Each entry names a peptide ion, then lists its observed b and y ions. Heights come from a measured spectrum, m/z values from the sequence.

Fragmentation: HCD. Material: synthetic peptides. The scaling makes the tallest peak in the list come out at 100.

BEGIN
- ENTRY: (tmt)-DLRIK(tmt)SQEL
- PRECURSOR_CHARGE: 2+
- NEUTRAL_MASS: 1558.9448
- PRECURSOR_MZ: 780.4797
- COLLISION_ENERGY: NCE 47
- 132.102,3.0 (y1)
- 345.197,100.0 (b1)
- 458.281,21.0 (b2)
- 551.843,26.0 (y7++)
- 586.382,7.0 (b6++)
- 608.385,19.0 (y8++)
- 614.382,20.0 (b3)
- 727.466,19.0 (b4)
- 833.493,19.0 (y5)
- 946.577,23.0 (y6)
- 1102.678,8.0 (y7)
- 1215.762,13.0 (y8)
END

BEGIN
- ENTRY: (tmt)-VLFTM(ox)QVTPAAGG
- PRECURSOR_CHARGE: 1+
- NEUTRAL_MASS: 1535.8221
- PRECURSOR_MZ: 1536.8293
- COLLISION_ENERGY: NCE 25
- 329.239,3.0 (b1)
- 372.188,5.0 (y5)
- 442.323,8.0 (b2)
- 473.235,4.0 (y6)
- 589.391,12.0 (b3)
- 690.439,9.0 (b4)
- 700.362,2.0 (y8)
- 837.474,10.0 (b5)
- 847.398,2.0 (y9)
- 965.533,24.0 (b6)
- 1064.601,54.0 (b7)
- 1165.649,100.0 (b8)
- 1333.739,15.0 (b10)
- 1404.776,22.0 (b11)
- 1461.797,4.0 (b12)
END

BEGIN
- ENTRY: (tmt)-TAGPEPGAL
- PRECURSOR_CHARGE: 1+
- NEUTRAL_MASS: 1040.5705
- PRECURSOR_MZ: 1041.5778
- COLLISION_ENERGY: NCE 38
- 132.102,4.0 (y1)
- 203.139,6.0 (y2)
- 260.160,6.0 (y3)
- 331.218,100.0 (b1)
- 357.213,84.0 (y4)
- 402.255,89.0 (b2)
- 459.276,97.0 (b3)
- 556.329,11.0 (b4)
- 583.309,2.0 (y6)
- 640.330,2.0 (y7)
- 685.372,74.0 (b5)
- 711.367,1.0 (y8)
- 782.425,5.0 (b6)
- 839.446,13.0 (b7)
- 910.483,7.0 (b8)
END

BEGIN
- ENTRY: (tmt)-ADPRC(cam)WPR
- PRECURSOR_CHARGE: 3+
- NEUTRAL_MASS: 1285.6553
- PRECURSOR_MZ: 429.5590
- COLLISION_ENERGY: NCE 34
- 175.119,3.0 (y1)
- 272.172,2.0 (y2)
- 301.207,4.0 (b1)
- 387.695,1.0 (y5++)
- 416.234,57.0 (b2)
- 436.221,100.0 (y6++)
- 458.251,1.0 (y3)
- 618.282,4.0 (y4)
END

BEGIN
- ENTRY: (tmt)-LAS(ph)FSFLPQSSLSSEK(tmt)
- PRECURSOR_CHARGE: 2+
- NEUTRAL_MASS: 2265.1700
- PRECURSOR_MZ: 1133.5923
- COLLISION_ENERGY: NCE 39
- 343.254,78.0 (b1)
- 376.276,63.0 (y1)
- 414.291,48.0 (b2)
- 505.318,23.0 (y2)
- 592.350,36.0 (y3)
- 679.382,51.0 (y4)
- 792.466,15.0 (y5)
- 879.498,18.0 (y6)
- 962.459,5.0 (b6)
- 966.531,29.0 (y7)
- 1094.589,7.0 (y8)
- 1191.642,100.0 (y9)
- 1304.726,9.0 (y10)
- 1451.794,4.0 (y11)
- 1538.826,4.0 (y12)
END

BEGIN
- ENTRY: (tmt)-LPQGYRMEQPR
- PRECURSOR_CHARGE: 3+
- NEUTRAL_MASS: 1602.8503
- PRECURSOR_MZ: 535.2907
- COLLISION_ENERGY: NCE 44
- 175.119,39.0 (y1)
- 272.172,25.0 (y2)
- 343.254,100.0 (b1)
- 400.230,17.0 (y3)
- 440.307,4.0 (b2)
- 472.779,13.0 (b6++)
- 518.753,6.0 (y8++)
- 529.273,16.0 (y4)
- 538.300,3.0 (b7++)
- 568.366,12.0 (b3)
- 582.783,3.0 (y9++)
- 602.821,23.0 (b8++)
- 625.387,18.0 (b4)
- 631.309,42.0 (y10++)
- 660.313,30.0 (y5)
- 666.850,6.0 (b9++)
- 715.377,3.0 (b10++)
- 788.450,4.0 (b5)
END

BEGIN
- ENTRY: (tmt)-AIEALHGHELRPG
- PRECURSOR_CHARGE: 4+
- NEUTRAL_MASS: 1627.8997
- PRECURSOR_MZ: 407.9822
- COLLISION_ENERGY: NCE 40
- 173.092,24.0 (y2)
- 301.207,100.0 (b1)
- 301.491,2.0 (y8+++)
- 329.193,9.0 (y3)
- 354.693,8.0 (y6++)
- 383.204,6.0 (y7++)
- 414.291,47.0 (b2)
- 442.277,25.0 (y4)
- 451.733,14.0 (y8++)
- 543.334,30.0 (b3)
- 571.320,15.0 (y5)
- 594.322,2.0 (b9++)
- 614.371,11.0 (b4)
- 708.379,12.0 (y6)
- 727.455,3.0 (b5)
- 765.400,27.0 (y7)
- 902.459,3.0 (y8)
END

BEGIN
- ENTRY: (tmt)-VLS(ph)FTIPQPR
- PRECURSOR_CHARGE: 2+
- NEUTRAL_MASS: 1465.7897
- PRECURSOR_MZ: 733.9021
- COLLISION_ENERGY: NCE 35
- 175.119,27.0 (y1)
- 272.172,41.0 (y2)
- 329.239,98.0 (b1)
- 400.230,4.0 (y3)
- 442.323,50.0 (b2)
- 497.283,100.0 (y4)
- 610.367,26.0 (y5)
- 711.415,23.0 (y6)
- 857.437,4.0 (b5)
- 858.483,41.0 (y7)
END

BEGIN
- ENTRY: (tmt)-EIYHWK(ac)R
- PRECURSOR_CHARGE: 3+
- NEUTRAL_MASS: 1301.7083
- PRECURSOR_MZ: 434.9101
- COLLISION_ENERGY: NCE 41
- 175.119,34.0 (y1)
- 334.685,4.0 (y4++)
- 345.224,22.0 (y2)
- 359.213,100.0 (b1)
- 472.297,50.0 (b2)
- 531.304,33.0 (y3)
- 635.360,13.0 (b3)
- 668.363,6.0 (y4)
END

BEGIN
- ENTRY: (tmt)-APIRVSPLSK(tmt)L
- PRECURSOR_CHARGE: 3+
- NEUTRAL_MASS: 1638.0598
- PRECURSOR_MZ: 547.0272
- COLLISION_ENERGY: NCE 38
- 301.207,100.0 (b1)
- 334.226,75.0 (b4++)
- 393.768,50.0 (y5++)
- 427.276,25.0 (b6++)
- 489.360,25.0 (y2)
- 511.344,25.0 (b3)
- 576.392,100.0 (y3)
- 669.937,100.0 (y10++)
- 689.476,25.0 (y4)
- 786.529,100.0 (y5)
- 873.561,25.0 (y6)
END

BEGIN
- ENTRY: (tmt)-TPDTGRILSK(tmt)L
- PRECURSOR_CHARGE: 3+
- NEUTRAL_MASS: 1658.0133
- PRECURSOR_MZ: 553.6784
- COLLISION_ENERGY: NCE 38
- 331.218,18.0 (b1)
- 429.238,11.0 (b6++)
- 489.360,5.0 (y2)
- 508.345,2.0 (y7++)
- 543.298,54.0 (b3)
- 558.869,100.0 (y8++)
- 576.392,18.0 (y3)
- 616.382,1.0 (y9++)
- 644.345,4.0 (b4)
- 664.909,22.0 (y10++)
- 689.476,11.0 (y4)
- 701.367,2.0 (b5)
- 802.560,8.0 (y5)
END

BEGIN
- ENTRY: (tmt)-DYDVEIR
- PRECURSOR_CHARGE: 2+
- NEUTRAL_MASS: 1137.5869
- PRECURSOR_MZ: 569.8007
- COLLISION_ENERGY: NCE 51
- 175.119,70.0 (y1)
- 288.203,46.0 (y2)
- 345.197,40.0 (b1)
- 417.246,2.0 (y3)
- 508.260,15.0 (b2)
- 516.314,13.0 (y4)
- 623.287,100.0 (b3)
- 631.341,1.0 (y5)
- 722.356,5.0 (b4)
- 794.404,3.0 (y6)
- 851.398,1.0 (b5)
END

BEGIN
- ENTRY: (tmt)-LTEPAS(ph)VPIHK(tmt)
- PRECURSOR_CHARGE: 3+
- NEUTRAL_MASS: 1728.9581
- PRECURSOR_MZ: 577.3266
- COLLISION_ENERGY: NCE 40
- 257.171,81.0 (y2++)
- 313.713,8.0 (y3++)
- 343.254,16.0 (b1)
- 362.239,22.0 (y4++)
- 376.276,80.0 (y1)
- 444.302,14.0 (b2)
- 513.335,89.0 (y2)
- 573.345,100.0 (b3)
- 626.419,18.0 (y3)
- 670.397,5.0 (b4)
- 723.471,41.0 (y4)
- 741.434,8.0 (b5)
END

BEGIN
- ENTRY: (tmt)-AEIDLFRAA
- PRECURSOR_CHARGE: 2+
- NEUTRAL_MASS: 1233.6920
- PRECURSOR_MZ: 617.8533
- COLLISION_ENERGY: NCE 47
- 161.092,4.0 (y2)
- 301.207,17.0 (b1)
- 317.193,7.0 (y3)
- 430.250,40.0 (b2)
- 464.262,6.0 (y4)
- 537.811,2.0 (b7++)
- 543.334,13.0 (b3)
- 577.346,39.0 (y5)
- 658.361,100.0 (b4)
- 692.373,3.0 (y6)
- 771.445,17.0 (b5)
- 805.457,5.0 (y7)
- 918.513,3.0 (b6)
- 934.499,3.0 (y8)
END